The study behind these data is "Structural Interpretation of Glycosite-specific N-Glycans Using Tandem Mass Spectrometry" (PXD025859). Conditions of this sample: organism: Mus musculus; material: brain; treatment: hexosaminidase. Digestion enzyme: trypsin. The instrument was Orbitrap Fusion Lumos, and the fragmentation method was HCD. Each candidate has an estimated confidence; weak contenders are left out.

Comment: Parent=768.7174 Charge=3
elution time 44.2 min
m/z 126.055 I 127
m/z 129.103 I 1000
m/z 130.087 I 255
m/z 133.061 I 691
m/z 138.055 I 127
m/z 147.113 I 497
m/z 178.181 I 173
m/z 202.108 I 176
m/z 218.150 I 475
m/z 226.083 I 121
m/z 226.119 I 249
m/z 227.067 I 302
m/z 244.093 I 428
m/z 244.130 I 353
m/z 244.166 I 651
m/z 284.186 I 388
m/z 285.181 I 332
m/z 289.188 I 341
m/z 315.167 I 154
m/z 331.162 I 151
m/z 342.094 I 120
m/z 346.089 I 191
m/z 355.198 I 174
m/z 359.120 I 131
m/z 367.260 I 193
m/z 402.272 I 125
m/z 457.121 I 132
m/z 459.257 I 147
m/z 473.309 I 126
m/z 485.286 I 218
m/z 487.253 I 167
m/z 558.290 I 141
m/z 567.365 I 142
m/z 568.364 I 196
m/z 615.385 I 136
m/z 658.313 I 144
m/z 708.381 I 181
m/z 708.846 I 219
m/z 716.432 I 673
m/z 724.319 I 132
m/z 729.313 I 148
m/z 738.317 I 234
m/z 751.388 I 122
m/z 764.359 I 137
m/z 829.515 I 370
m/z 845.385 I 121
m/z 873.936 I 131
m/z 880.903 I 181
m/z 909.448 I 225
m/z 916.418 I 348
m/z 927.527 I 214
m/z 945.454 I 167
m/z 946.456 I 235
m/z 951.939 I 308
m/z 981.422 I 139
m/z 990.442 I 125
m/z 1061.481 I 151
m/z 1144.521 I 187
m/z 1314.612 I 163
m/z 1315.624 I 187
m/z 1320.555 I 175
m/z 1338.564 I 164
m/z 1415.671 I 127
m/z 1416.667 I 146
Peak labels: 129.10 y_1-H2O; 130.09 y_1-NH3; 147.11 y_1; 218.15 y_2; 226.12 b_2-H2O; 244.13 b_2; 289.19 y_3; 315.17 internal SGVA; 331.16 b_3; 402.27 y_4; 459.26 a_5; 473.31 y_5; 487.25 b_5; 558.29 b_6; 615.39 y_7; 716.43 y_8; 729.31 b_15-H2O 2+; 738.32 b_15 2+; 829.52 y_9; 845.39 b_17 2+; 873.94 y_18 2+; 880.90 b_18 2+; 909.45 y_19 2+; 916.42 b_19 2+; 951.94 b_20 2+; 990.44 b_10; 1320.56 b_14-H2O; 1338.56 b_14
Rank 1: KDSGVASTEDSSSSHITAAAIAAK
Chance of being right: 0.50
Competing matches: KDSGVASTEDSSSSHITAAALAAK [0.50]
Mass alone cannot separate the I and L versions.
Precursor neutral mass: 2303.130 Da